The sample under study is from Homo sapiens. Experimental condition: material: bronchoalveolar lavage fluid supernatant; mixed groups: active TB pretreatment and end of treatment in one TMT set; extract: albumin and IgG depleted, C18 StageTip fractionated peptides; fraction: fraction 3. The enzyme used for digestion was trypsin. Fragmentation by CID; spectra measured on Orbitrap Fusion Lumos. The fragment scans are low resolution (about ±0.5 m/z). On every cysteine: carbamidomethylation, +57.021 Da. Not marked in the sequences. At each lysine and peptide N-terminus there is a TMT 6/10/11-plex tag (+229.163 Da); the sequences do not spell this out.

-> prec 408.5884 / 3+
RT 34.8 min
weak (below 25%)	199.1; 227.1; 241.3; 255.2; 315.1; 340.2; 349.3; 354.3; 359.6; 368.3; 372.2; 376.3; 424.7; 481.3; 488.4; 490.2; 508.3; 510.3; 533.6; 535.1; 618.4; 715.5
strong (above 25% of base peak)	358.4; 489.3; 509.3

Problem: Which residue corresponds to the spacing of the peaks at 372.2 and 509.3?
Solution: gap=137.1; residue=histidine (H); residue mass=137.1

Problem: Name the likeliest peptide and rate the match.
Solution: AAHPELK (99%)

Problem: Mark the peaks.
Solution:
* 376.3 = y1
* 489.3 = y2
* 618.4 = y3
* 715.5 = y4
* 358.4 = y4 2+
* 372.2 = b2
* 509.3 = b3
* 255.2 = b3 2+
* 368.3 = b5 2+
* 349.3 = y4-H2O 2+
* 354.3 = b2-H2O
* 481.3 = a3
* 490.2 = y2 M+1
* 510.3 = b3 M+1

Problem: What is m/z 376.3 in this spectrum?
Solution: m/z 376.3 is assigned as y1, that is, the last residue (K), charge 1+.